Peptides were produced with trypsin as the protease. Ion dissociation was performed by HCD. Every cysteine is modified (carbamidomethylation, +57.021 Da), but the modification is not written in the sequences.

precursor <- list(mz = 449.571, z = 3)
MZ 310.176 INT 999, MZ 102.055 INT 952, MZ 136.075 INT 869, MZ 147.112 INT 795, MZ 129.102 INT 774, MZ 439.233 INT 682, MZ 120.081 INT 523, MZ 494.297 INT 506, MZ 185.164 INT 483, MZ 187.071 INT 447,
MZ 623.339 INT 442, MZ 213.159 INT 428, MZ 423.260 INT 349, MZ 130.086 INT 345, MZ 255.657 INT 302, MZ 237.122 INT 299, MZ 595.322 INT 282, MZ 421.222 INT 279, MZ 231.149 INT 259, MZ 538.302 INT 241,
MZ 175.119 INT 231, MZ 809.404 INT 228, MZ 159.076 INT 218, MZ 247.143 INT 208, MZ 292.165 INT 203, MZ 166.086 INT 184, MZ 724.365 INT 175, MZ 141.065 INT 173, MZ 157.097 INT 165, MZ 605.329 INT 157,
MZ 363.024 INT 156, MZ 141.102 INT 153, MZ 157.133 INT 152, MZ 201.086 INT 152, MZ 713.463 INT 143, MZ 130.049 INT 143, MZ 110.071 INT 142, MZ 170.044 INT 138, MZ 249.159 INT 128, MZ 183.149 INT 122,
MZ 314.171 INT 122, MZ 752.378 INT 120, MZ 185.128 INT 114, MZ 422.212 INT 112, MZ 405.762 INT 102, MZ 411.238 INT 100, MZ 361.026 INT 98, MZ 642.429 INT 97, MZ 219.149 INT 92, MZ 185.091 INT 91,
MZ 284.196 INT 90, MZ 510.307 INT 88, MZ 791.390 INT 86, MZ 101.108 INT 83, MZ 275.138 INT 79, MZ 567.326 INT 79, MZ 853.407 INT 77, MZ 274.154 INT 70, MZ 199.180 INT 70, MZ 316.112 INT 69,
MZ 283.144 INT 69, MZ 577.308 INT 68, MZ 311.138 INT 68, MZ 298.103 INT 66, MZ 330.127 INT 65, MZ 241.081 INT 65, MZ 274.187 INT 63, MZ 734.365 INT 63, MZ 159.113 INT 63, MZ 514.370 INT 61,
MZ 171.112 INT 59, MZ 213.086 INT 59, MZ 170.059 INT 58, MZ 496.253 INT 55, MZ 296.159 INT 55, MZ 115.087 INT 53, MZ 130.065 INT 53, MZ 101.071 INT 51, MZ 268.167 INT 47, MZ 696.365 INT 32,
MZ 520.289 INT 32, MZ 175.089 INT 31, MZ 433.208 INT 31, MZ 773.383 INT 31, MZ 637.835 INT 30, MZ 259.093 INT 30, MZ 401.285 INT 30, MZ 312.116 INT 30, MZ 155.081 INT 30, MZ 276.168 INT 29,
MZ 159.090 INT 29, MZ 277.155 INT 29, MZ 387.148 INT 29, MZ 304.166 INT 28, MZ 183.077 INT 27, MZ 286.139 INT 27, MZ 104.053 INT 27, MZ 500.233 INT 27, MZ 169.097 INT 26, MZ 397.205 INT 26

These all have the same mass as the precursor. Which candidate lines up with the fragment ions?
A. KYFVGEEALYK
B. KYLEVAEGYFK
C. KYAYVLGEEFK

A = KYFVGEEALYK. Matched b and y ions by option: 13 for A, 2 for B and 2 for C.

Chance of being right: 99%
Fragment matches: y2 310.176; imm(E) 102.055; imm(Y) 136.075; y1 147.112; y1-H2O 129.102; b3 439.233; imm(F) 120.081; y4 494.297; internal-GE 187.071; y5 623.339; y3 423.260; y1-NH3 130.086; b5 595.322; b3-H2O 421.222; b4 538.302; y7 809.404; internal-GE-CO 159.076; internal-FV 247.143; b2 292.165; b6 724.365; internal-VG 157.097; y5-H2O 605.329; internal-AL-CO 157.133; internal-EA 201.086; internal-LY-CO 249.159; internal-EAL 314.171; y6 752.378; internal-AL 185.128; a3 411.238; internal-FV-CO 219.149; a4 510.307; y7-H2O 791.390; a1 101.108; b2-NH3 275.138; a5 567.326; b7 853.407; b2-H2O 274.154; internal-GEE 316.112; internal-YF-CO 283.144; b5-H2O 577.308; internal-YF 311.138; internal-GEE-H2O 298.103; internal-EEA 330.127; internal-EE-H2O 241.081; y6-H2O 734.365; internal-EAL-H2O 296.159; a6 696.365; b4-H2O 520.289; internal-FVGE 433.208; internal-EE 259.093; internal-EEA-H2O 312.116; internal-LY 277.155; internal-GEEA 387.148; internal-FVG 304.166; internal-EA-H2O 183.077; internal-VGE 286.139